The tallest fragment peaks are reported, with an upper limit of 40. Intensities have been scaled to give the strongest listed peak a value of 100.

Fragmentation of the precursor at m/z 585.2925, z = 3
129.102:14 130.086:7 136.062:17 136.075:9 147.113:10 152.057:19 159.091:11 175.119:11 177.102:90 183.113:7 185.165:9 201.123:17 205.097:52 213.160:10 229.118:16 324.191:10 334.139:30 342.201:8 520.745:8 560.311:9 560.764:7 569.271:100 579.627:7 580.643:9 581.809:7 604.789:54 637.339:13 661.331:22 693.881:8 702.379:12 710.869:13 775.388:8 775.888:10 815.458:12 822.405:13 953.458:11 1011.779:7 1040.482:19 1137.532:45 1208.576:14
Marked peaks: 147.113 [y1], 560.311 [y4], 822.405 [y6], 953.458 [y7], 1040.482 [y8], 520.745 [y8^2+], 1137.532 [y9], 569.271 [y9^2+], 1208.576 [y10], 604.789 [y10^2+], 661.331 [y11^2+], 710.869 [y12^2+], 775.388 [y13^2+], 205.097 [b2], 334.139 [b3], 129.102 [y1-H2O], 130.086 [y1-NH3], 177.102 [a2], 185.165 [internal VI-CO], 201.123 [internal EV-CO], 213.160 [internal VI], 229.118 [internal EV], 324.191 [internal EVI-H2O], 342.201 [internal EVI], 775.888 [y13^2+ M+1]
First choice: GFEVIAPSMFDRQEK - 65% or GFEVLAPSMFDRQEK - 30%
The I/L forms fit the peaks equally well.
Measured neutral mass: 1752.856 Da

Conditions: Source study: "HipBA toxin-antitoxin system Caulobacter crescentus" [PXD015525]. Sampled organism(s): Caulobacter vibrioides NA1000. Experimental condition: strain: NA1000; material: cells; genotype: wild type; time: exponential phase; medium: PYE; extract: SCX fraction, IMAC phosphopeptide enrichment. Cleavage enzyme: trypsin. Spectra from Q Exactive, fragmentation method HCD.